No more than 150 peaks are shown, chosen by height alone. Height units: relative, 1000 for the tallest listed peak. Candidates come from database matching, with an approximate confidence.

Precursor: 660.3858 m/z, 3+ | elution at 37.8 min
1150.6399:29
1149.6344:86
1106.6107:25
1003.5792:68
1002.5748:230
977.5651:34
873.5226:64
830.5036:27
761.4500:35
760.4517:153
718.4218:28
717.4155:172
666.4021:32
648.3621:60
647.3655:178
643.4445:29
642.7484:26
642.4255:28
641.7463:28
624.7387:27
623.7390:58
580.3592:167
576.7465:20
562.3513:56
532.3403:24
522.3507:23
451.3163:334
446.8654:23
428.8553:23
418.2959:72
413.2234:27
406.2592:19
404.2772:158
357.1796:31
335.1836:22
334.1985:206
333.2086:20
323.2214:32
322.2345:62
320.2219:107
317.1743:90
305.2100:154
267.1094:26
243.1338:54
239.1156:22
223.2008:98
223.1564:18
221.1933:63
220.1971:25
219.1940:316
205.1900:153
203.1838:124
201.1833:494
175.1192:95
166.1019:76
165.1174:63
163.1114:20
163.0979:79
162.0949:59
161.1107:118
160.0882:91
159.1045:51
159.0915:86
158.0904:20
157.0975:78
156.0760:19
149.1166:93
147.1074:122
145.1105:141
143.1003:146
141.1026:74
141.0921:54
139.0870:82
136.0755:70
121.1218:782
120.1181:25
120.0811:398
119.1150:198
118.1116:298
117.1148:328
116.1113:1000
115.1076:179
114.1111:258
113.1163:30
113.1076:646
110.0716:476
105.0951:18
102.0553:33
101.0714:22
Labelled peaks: 451.32 y1, 580.36 y2, 717.42 y3, 830.50 y4, 977.57 y5, 1106.61 y6, 404.28 b1, 532.34 b2, 647.37 b3, 760.45 b4, 873.52 b5, 1002.57 b6, 1149.63 b7, 562.35 y2-H2O, 101.07 immonium Q, 102.06 immonium E, 110.07 immonium H, 305.21 whole tag, 113.11 tag reporter, 113.12 tag reporter, 114.11 tag reporter, 115.11 tag reporter, 116.11 tag reporter, 117.11 tag reporter, 118.11 tag reporter, 119.12 tag reporter, 120.12 tag reporter, 121.12 tag reporter, 718.42 y3 M+1, 761.45 b4 M+1, 1003.58 b6 M+1, 1150.64 b7 M+1
Interpretation: [iTRAQ8plex]-VQDLLEFLHEK[iTRAQ8plex] 0.99
Chemical formula: C77[13C]14H147N21[15N]2O25; Theoretical neutral mass: 1978.1349 Da; Matched intensity: 58%; Backbone bonds with an ion: 10 of 10; Residues whose order the peaks leave open: none

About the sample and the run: The sample derives from Acanthochromis polyacanthus. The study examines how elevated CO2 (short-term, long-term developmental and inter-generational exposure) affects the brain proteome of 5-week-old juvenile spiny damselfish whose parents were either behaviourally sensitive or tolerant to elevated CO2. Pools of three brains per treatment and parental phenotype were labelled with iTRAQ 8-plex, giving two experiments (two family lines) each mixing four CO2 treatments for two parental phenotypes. The sample: material: whole brain; time: juvenile, 5 weeks old; extract: protein, tryptic peptides, SCX fractionated; mixed channels: control and elevated CO2 (short-term, long-term, inter-generational) for sensitive and tolerant parental phenotypes. The enzyme used for digestion was trypsin. Measured on Q Exactive HF.